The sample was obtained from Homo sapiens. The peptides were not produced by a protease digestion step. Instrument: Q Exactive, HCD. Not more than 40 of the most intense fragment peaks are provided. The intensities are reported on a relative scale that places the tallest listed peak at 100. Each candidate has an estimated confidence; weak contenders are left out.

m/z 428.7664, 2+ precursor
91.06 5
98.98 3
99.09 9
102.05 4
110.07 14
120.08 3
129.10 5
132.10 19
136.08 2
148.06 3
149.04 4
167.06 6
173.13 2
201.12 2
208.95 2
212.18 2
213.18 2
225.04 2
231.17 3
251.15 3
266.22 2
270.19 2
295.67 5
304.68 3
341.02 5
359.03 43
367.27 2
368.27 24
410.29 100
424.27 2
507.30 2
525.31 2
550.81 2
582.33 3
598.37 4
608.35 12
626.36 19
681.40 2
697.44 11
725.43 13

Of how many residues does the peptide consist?
Residue count: 8.

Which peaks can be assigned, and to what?
132.10 [y(1)+], 231.17 [y(2)+], 424.27 [b(4)+], 525.31 [b(5)+], 626.36 [b(6)+], 725.43 [b(7)+], 507.30 [b(5)-H2O+], 608.35 [b(6)-H2O+], 304.68 [b(6)-H2O++], 598.37 [a(6)+], 697.44 [a(7)+]

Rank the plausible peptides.
RPGLTTVL 98%